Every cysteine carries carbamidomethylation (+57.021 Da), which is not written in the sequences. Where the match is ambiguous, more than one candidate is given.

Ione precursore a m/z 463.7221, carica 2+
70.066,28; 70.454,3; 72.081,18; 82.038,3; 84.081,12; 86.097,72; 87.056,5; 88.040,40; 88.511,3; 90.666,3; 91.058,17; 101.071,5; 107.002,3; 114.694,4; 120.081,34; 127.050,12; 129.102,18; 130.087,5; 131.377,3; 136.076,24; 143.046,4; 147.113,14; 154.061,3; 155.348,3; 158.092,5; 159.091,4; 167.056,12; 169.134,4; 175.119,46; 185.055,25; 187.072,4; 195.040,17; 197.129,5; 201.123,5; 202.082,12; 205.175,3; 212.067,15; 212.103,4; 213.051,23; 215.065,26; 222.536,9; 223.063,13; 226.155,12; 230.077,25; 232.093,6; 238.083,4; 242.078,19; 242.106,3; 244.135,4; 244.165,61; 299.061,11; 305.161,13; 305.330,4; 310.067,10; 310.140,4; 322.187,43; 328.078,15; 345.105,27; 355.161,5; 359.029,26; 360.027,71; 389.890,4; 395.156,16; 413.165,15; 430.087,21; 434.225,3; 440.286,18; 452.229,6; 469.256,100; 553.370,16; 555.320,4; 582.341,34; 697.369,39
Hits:
* DNDLFFR, secure
Mods: none
Formula: C42H59N11O13
Measured neutral mass: 925.430 Da
Assignments: 86.097 is imm L/I, 87.056 is imm N, 88.040 is a1, 120.081 is imm F, 158.092 is y1-NH3, 175.119 is y1, 202.082 is a2, 212.067 is b2-H2O, 213.051 is b2-NH3, 230.077 is b2, 305.161 is y2-NH3, 322.187 is y2, 328.078 is b3-NH3, 345.105 is b3, 452.229 is y3-NH3, 469.256 is y3, 582.341 is y4, 697.369 is y5

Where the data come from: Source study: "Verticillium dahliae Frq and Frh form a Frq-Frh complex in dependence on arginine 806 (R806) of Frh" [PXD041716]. The biological material was derived from Verticillium dahliae JR2. Conditions of this sample: strain: JR2; material: mycelium; medium: simulated xylem medium; time: 2 days; extract: GFP pull-down eluate. Digestion: trypsin. Acquisition instrument: Q Exactive HF. Where isotope peaks gave a fragment's charge, it was converted to its singly charged m/z.